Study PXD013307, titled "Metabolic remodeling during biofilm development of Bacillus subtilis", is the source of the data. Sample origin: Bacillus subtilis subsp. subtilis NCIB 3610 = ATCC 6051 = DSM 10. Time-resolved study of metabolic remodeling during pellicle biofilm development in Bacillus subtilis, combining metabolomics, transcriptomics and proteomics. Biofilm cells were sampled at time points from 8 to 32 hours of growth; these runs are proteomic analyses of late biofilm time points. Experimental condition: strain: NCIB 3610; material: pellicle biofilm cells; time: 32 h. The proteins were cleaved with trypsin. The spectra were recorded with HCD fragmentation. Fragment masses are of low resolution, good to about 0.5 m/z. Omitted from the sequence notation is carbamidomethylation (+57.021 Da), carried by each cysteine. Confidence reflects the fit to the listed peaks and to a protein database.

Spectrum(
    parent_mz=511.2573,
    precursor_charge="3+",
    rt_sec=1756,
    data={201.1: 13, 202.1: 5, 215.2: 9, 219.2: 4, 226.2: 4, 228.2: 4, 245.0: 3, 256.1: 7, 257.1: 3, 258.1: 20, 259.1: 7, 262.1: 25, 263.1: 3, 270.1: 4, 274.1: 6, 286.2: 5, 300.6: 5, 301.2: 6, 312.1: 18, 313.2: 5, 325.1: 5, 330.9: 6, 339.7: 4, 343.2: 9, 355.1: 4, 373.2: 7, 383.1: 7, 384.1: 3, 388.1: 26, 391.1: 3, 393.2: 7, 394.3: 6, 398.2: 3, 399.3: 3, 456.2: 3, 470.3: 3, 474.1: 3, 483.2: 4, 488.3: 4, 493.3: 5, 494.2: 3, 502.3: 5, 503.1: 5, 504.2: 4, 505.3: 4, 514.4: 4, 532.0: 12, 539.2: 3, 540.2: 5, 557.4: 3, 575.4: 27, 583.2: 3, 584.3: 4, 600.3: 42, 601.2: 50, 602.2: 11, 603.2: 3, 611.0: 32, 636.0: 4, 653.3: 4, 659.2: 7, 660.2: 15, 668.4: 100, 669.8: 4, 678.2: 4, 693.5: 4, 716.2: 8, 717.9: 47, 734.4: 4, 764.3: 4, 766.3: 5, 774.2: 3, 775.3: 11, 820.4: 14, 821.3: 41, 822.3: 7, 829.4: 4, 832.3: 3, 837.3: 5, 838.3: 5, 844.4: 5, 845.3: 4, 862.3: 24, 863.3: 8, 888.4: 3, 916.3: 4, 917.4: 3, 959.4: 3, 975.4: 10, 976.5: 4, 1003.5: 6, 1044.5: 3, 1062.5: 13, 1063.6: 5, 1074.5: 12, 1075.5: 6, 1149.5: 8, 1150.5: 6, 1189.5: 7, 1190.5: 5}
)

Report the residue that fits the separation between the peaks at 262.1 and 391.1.
Delta = 129.0; match: glutamate (E) (residue mass 129.0).

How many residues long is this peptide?
14 residues in total.

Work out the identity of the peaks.
y12++ 668.4, y13++ 717.9, y11++ 611.0, y10++ 575.4, y6++ 388.1, y2 262.1, y7 862.3, b3 312.1, y5 660.2, y9 1062.5, y9++ 532.0, y6 775.3, y8 975.4, y7 isotope 863.3, y10 1149.5, b4 383.1, y10 isotope 1150.5, y9 isotope 1063.6, y8 isotope 976.5, y8++ 488.3, y3 391.1, y2-NH3 245.0, b6-H2O 539.2

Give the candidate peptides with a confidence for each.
{"PVDASSLSDRIEDK": 0.99}

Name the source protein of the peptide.
Uncharacterized lipoprotein YcdA (ycdA, O34538), residues 270 to 283.

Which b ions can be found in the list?
b3 and b4.